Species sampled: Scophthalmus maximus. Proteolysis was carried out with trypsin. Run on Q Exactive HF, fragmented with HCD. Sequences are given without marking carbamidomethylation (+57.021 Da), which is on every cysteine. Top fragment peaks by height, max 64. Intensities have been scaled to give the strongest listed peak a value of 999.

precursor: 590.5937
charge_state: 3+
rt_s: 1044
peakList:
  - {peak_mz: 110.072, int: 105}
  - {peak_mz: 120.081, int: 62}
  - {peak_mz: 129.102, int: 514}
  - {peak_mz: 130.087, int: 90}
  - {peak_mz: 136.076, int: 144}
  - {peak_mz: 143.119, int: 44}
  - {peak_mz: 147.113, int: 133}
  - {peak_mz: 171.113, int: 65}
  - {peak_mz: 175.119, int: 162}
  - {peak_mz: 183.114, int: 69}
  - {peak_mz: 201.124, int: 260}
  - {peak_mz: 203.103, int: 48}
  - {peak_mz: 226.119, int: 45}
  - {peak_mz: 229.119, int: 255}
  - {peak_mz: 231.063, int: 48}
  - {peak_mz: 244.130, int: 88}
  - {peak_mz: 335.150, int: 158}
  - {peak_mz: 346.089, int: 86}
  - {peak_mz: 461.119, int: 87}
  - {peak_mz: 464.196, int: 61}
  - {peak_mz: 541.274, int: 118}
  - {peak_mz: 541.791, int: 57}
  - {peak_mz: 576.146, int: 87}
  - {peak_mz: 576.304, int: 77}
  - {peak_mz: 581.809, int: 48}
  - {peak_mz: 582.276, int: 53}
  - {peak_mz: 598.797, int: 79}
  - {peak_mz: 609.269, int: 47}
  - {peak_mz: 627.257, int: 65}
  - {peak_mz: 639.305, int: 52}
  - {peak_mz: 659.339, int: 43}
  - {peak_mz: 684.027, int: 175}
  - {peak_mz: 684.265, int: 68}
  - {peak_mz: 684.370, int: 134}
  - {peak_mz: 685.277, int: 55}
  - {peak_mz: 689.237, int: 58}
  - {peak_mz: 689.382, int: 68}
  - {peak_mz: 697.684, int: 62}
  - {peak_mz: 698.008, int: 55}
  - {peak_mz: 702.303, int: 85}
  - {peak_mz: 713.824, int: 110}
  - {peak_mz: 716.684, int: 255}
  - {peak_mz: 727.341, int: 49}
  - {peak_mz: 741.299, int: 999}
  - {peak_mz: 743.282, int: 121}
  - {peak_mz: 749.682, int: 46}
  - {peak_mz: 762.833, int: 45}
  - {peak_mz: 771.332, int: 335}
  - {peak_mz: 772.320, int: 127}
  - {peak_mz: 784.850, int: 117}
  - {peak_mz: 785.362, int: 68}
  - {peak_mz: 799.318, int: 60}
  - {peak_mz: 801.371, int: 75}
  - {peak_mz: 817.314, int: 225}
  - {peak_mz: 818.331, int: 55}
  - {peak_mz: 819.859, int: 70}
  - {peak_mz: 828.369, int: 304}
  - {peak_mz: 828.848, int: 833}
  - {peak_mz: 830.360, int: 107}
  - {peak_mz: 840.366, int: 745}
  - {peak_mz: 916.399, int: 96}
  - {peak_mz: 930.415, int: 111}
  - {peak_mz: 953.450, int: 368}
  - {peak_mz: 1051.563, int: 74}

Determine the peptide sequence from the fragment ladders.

The neutral mass is 1768.759 Da for the 3+ precursor at m/z 590.5937.

y fragments, read from the C-terminus, starting with one water and one proton (19.018):
y1 175.119: +156.101 = R
y2 335.150: +160.031 = C(+57.02)
y3 464.196: +129.046 = E
y4 627.257: +163.061 = Y
y5 684.265: +57.008 = G
y6 741.299: +57.034 = G
y7 840.366: +99.067 = V
y8 953.450: +113.084 = L/I
Interval from the last y ion to the full peptide (MH+): 816.32 = a stretch of undetermined residues

b-ion ladder, read starting at the N-terminus, from a single proton (1.007):
b2 229.119: +228.112 = maybe D + L/I, or E + V, or M + P; order not shown
b ion 689.237: +460.118 = a stretch of undetermined residues
b ion 817.314: +128.077 = K
b ion 930.415: +113.101 = L/I

What the steps support is [228.112][460.118]KLVGGYECR; they leave the rest open. Mass does not tell L from I, so L stands for either.

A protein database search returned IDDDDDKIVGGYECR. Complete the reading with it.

Gap 228.112 -> ID (228.111)
Gap 460.118 -> DDDD (460.108)
Whole peptide: calculated 1768.757 Da, measured 1768.759.

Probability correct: 0.99
Peaks accounted for: 175.119 y1, 335.150 y2, 464.196 y3, 627.257 y4, 684.265 y5, 741.299 y6, 840.366 y7, 953.450 y8, 541.274 y9²⁺, 598.797 y10²⁺, 713.824 y12²⁺, 771.332 y13²⁺, 828.848 y14²⁺, 229.119 b2, 689.237 b6, 817.314 b7, 930.415 b8, 799.318 b7-H2O, 201.124 a2, 231.063 internal DD, 244.130 internal DK, 346.089 internal DDD, 461.119 internal DDDD, 136.076 Y immonium